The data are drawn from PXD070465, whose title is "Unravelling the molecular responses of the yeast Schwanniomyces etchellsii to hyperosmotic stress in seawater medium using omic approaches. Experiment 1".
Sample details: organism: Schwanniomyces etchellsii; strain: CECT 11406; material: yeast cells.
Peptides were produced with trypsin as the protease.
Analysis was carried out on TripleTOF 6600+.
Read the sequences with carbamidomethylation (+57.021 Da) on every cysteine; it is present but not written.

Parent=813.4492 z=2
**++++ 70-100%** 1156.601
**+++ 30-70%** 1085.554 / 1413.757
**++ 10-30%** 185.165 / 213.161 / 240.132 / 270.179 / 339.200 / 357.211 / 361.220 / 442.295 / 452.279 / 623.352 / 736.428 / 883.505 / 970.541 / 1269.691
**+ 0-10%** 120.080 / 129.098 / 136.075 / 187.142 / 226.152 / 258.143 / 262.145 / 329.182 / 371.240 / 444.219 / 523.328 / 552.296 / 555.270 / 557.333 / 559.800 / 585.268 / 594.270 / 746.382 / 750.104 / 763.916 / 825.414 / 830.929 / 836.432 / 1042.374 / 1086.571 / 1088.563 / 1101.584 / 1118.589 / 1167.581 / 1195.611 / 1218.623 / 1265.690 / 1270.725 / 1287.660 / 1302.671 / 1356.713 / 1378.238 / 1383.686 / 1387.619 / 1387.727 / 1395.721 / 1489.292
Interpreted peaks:
361.220  y3 +VSR
623.352  y5 +YV
736.428  y6 +I
883.505  y7 +F
970.541  y8 +S
1085.554  y9 +D
1156.601  y10 +A
1269.691  y11 +I
1356.713  y12 +S
1413.757  y13 +G
763.916  y14(2+) +L
213.161  b2 +VL
270.179  b3 +G
357.211  b4 +S
1265.690  b12
1395.721  y13-18
339.200  b4-18
452.279  b5-18
523.328  b6-18
185.165  a2
258.143  int LGS
329.182  int GSIA
120.080  F immonium
136.075  Y immonium
Best hit: VLGSIADSFIYVVSR
Probability correct: 99%
Other contenders: none close
PTMs: none; Calculated mass: 1624.8825 Da; Intensity explained: 73%; Bond coverage: 11 of 14; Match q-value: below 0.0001; Precursor neutral mass: 1624.884 Da; Residues the ladder does not order: Y11-V12, V13-R15